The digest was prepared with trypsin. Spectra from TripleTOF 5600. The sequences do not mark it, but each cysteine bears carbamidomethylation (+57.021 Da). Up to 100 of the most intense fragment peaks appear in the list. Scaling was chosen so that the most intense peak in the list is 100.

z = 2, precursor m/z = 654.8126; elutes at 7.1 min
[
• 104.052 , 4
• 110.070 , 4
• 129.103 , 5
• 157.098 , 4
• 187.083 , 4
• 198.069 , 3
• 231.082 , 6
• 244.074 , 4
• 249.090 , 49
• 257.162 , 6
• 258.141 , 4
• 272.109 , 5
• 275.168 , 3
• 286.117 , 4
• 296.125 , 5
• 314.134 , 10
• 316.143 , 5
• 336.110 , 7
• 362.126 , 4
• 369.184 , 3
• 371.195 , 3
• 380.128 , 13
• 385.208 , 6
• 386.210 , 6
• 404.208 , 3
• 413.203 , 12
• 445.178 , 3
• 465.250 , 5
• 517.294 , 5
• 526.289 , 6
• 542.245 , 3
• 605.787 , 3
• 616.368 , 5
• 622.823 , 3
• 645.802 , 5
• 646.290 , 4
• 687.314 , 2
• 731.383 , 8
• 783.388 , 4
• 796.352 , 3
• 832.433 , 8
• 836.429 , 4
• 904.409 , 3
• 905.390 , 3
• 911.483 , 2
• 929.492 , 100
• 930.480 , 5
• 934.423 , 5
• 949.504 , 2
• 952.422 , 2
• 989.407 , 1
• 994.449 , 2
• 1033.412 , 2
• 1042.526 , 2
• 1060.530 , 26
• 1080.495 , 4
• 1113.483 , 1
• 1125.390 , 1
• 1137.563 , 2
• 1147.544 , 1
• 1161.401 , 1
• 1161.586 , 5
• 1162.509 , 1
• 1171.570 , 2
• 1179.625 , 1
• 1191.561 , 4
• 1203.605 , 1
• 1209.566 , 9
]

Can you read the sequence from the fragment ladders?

Precursor m/z 654.8126, charge 2+, neutral mass 1307.611 Da.

Series: y; read from: C-terminus; start: water plus a proton (19.018):
y2 275.168: +256.150 = a gap that could be K + Q
y3 404.208: +129.040 = E
y4 517.294: +113.086 = L/I
y5 616.368: +99.074 = V
y6 731.383: +115.015 = D
y7 832.433: +101.050 = T
y8 929.492: +97.059 = P
y9 1060.530: +131.038 = M
y10 1161.586: +101.056 = T
MH+ exceeds the last y ion by 147.03, corresponding to M(+15.99)

b series from the N-terminal end, starting value H+ (1.007):
b2 249.090: +248.083 = a gap that could be M(+15.99) + T
b3 380.128: +131.038 = M
b? 1162.509: +782.381 = unidentified residues
Step from the last b ion to MH+ less water: 128.10 = K

Joining the ladders at b 1162.509 and y 275.168: 128.05 = Q

The peptide in the match is M(ox)TMPTDVIEQK, at 1307.610 Da by calculation. Telling L from I takes more than these masses.

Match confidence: 99%
Marked peaks:
104.05  M immonium
129.10  y1-H2O+
231.08  b2-H2O+
249.09  b2+
257.16  y2-H2O+
258.14  y2-NH3+
275.17  y2+
296.13  internal PTD-H2O
314.13  internal PTD
362.13  b3-H2O+
380.13  b3+
386.21  y3-H2O+
404.21  y3+
413.20  internal PTDV
465.25  y8++
517.29  y4+
526.29  internal PTDVI
616.37  y5+
645.80  parent-H2O++
646.29  parent-NH3++
731.38  y6+
832.43  y7+
911.48  y8-H2O+
929.49  y8+
1042.53  y9-H2O+
1060.53  y9+
1161.59  y10+
1162.51  b10+